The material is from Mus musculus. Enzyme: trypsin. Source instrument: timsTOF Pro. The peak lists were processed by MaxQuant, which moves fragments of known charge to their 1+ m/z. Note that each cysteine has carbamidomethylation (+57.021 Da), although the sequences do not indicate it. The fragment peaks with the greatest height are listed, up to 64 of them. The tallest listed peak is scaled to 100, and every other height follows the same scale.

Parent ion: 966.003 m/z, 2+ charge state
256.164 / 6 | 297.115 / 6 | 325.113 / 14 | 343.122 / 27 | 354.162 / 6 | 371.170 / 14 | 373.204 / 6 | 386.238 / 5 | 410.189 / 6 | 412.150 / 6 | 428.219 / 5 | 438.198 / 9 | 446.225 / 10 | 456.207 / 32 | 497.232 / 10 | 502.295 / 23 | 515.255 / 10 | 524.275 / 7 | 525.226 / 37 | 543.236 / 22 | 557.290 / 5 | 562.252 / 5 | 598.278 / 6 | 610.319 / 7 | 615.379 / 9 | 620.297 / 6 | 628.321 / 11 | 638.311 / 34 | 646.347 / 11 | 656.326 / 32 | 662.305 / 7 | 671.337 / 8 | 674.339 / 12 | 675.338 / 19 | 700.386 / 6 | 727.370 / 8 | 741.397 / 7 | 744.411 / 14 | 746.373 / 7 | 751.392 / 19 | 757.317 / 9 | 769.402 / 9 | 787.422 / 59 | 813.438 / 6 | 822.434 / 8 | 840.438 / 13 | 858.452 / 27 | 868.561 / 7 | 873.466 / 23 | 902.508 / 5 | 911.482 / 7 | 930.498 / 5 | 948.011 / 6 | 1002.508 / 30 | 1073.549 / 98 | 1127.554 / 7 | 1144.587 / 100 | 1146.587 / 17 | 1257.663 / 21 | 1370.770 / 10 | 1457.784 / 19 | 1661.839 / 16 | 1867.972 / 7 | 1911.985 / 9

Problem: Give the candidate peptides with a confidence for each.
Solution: N(+0.98)GSTISLLAAEEEINQLK, probability 0.99

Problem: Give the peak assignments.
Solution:
502.295: y4
615.379: y5
744.411: y6
873.466: y7
1002.508: y8
1073.549: y9
1144.587: y10
1257.663: y11
1370.770: y12
1457.784: y13
674.339: b7
787.422: b8
858.452: b9
1127.554: y10-NH3
343.122: b4-H2O
456.207: b5-H2O
543.236: b6-H2O
656.326: b7-H2O
769.402: b8-H2O
840.438: b9-H2O
911.482: b10-H2O
256.164: int. LAA

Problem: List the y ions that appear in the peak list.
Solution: y4, y5, y6, y7, y8, y9, y10, y11, y12 and y13.